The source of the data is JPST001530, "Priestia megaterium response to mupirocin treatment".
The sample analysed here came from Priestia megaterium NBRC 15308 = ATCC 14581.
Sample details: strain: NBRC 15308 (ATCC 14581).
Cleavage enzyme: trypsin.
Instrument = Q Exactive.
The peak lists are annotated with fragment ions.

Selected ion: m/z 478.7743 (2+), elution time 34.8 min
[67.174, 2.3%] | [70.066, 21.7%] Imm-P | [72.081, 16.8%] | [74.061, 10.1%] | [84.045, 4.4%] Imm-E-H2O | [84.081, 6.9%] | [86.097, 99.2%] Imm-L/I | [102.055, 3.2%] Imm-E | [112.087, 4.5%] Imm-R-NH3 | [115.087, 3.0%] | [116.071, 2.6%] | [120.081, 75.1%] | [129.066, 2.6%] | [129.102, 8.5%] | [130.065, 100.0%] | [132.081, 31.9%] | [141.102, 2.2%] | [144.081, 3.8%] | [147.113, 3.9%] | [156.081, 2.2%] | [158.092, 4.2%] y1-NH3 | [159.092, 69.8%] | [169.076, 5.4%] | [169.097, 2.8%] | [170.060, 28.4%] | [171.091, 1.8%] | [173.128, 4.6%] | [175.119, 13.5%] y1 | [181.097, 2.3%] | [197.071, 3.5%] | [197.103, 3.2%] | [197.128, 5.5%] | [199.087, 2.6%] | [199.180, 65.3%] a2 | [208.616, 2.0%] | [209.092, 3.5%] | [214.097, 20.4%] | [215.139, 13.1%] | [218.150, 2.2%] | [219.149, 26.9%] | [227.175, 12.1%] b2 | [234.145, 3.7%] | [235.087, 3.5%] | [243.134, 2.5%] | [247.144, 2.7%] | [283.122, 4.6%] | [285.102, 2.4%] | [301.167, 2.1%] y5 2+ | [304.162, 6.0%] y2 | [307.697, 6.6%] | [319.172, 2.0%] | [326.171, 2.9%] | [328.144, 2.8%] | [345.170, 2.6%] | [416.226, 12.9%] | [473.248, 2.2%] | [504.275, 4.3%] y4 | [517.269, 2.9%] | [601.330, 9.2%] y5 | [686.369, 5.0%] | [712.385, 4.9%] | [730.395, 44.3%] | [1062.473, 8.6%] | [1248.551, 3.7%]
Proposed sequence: LIEPSIER
How sure: 0.98
Mods: none
Formula: C42H73N11O14
Backbone bonds with an ion: 5 of 7
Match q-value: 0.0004
Protein match: S1 RNA binding domain protein (BG04_2510, A0A0B6AUT3)
Precursor neutral mass: 955.534 Da
Stretches of unproven order: S5-I6
Another precursor seems to contribute: WWCNDGRTPGSR [z=3] - y3 319.172, y4 416.226, y5 517.269, y7 730.395, y10 1062.473, y11 1248.551